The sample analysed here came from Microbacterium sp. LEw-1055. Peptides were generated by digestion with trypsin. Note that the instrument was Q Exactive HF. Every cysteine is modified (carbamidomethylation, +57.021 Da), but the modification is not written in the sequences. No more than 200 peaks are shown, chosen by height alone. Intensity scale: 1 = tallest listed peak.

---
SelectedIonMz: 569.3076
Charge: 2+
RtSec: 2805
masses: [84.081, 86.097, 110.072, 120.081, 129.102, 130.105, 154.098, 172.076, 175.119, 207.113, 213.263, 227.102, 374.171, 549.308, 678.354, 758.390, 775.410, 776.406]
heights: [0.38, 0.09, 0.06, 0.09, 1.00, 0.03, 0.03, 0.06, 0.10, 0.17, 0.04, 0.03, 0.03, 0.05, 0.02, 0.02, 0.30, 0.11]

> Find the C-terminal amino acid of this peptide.
That is arginine (R).

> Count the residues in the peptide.
Length: 9 residues.

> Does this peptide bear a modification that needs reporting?
None to report.

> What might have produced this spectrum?
SFKPEFLNR
Estimated probability: 99%

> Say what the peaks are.
84.081 [imm K-NH3]; 86.097 [imm L/I]; 120.081 [imm F]; 175.119 [y1]; 207.113 [a2]; 374.171 [internal-PEF]; 549.308 [y4]; 678.354 [y5]; 758.390 [y6-NH3]; 775.410 [y6]

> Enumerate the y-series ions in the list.
y1, y4, y5 and y6.

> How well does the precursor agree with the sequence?
Expected m/z 569.3062; deviation +2.5 ppm.

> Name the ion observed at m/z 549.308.
Ion: y4. m/z: 549.308. Corresponds to the last 4 residues (FLNR), charge 1+.